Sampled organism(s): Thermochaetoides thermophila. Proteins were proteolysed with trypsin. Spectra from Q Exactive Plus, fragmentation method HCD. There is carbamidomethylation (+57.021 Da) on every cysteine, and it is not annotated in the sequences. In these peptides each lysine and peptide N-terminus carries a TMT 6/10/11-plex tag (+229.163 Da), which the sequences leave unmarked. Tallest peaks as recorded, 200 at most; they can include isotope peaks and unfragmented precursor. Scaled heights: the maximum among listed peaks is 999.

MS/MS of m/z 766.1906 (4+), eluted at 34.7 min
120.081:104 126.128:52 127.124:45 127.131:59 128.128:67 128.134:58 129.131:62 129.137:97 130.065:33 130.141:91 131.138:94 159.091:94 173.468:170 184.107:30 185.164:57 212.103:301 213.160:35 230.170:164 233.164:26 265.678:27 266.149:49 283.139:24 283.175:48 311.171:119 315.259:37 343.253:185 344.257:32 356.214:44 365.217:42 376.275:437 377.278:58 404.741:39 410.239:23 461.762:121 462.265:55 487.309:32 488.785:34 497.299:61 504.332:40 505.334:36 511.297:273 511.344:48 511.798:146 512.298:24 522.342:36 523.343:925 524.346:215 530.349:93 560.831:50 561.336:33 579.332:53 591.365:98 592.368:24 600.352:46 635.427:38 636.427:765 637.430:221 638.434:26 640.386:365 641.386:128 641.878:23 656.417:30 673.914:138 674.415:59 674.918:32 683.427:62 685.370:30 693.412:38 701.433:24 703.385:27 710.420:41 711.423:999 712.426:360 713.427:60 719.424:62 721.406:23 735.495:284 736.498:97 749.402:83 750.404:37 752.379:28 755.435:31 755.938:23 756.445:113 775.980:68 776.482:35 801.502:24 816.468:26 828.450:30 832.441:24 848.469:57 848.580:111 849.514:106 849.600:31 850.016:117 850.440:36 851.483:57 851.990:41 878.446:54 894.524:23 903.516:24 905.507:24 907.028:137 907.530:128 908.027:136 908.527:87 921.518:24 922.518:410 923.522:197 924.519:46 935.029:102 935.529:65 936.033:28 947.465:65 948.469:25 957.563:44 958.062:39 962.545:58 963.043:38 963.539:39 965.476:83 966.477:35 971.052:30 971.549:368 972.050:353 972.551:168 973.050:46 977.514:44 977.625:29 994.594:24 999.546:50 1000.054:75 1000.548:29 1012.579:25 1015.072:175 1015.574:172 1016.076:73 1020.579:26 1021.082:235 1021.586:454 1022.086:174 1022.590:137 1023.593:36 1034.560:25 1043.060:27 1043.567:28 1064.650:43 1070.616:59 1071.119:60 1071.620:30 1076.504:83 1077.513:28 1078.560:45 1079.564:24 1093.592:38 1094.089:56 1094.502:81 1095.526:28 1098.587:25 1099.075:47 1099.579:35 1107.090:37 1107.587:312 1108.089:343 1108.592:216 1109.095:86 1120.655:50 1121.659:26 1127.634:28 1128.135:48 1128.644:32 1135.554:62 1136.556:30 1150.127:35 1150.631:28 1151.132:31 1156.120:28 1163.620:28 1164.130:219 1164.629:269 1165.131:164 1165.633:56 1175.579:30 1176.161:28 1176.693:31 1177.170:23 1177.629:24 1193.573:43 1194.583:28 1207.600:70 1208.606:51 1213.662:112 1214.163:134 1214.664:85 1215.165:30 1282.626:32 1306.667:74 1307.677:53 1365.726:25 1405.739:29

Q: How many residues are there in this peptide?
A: 21 residues long.

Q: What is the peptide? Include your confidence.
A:
- LPAEAPNVVEDFKESELVIFK | almost certain, 99%

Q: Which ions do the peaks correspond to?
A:
120.081,immonium F
126.128,reporter ion
127.124,reporter ion
127.131,reporter ion
128.128,reporter ion
128.134,reporter ion
129.131,reporter ion
129.137,reporter ion
130.141,reporter ion
131.138,reporter ion
184.107,internal-PN-CO
185.164,internal-LV-CO
212.103,internal-PN
213.160,internal-LV
230.170,cleaved tag
283.139,internal-APN
311.171,internal-PNV
315.259,a1+
343.253,b1+
344.257,b1+ 13C
376.275,y1+
377.278,y1+ 13C
410.239,internal-PNVV
487.309,internal-KE
505.334,y2-H2O+
511.344,b3+
523.343,y2+
524.346,y2+ 13C
636.427,y3+
637.430,y3+ 13C
638.434,y3+ 13C2
640.386,b4+
641.386,b4+ 13C
683.427,a5+
693.412,b5-H2O+
703.385,internal-KESE
711.423,b5+
712.426,b5+ 13C
713.427,b5+ 13C2
721.406,internal-FKES
735.495,y4+
736.498,y4+ 13C
749.402,internal-EDFK
750.404,internal-EDFK 13C
775.980,y9++
776.482,y9++ 13C
848.580,y5+
849.514,y10++
850.016,y10++ 13C
894.524,a7+
907.028,y11++
907.530,y11++ 13C
908.027,y11++ 13C2
908.527,y11++ 13C3
922.518,b7+
923.522,b7+ 13C
924.519,b7+ 13C2
935.029,b13++
935.529,b13++ 13C
936.033,b13++ 13C2
962.545,y12-H2O++
963.043,y12-H2O++ 13C
963.539,y12-H2O++ 13C2
971.549,y12++
972.050,y12++ 13C
972.551,y12++ 13C2
973.050,y12++ 13C3
977.625,y6+
999.546,b14++
1000.054,b14++ 13C
1000.548,b14++ 13C2
1012.579,y13-NH3++
1021.082,y13++
1021.586,b8+
1022.590,b8+ 13C
1023.593,b8+ 13C2
1034.560,b15-NH3++
1043.060,b15++
1043.567,b15++ 13C
1064.650,y7+
1070.616,y14++
1071.119,y14++ 13C
1071.620,y14++ 13C2
1098.587,b16-H2O++
1099.075,b16-NH3++
1099.579,b16-NH3++ 13C
1107.587,b16++
1108.089,b16++ 13C
1108.592,b16++ 13C2
1109.095,b16++ 13C3
1120.655,b9+
1121.659,b9+ 13C
1127.634,y15++
1128.135,y15++ 13C
1128.644,y15++ 13C2
1164.130,b17++
1164.629,b17++ 13C
1165.131,b17++ 13C2
1165.633,b17++ 13C3
1176.161,y16++
1213.662,b18++
1214.163,b18++ 13C
1214.664,b18++ 13C2
1215.165,b18++ 13C3
Looks chimeric with: EIALWFKPEELVDWEQSQK, charge 4, m/z 766.42; its peaks: y2+ 504.332, y3+ 591.365, b4+ 656.417, y4+ 719.424, y5+ 848.469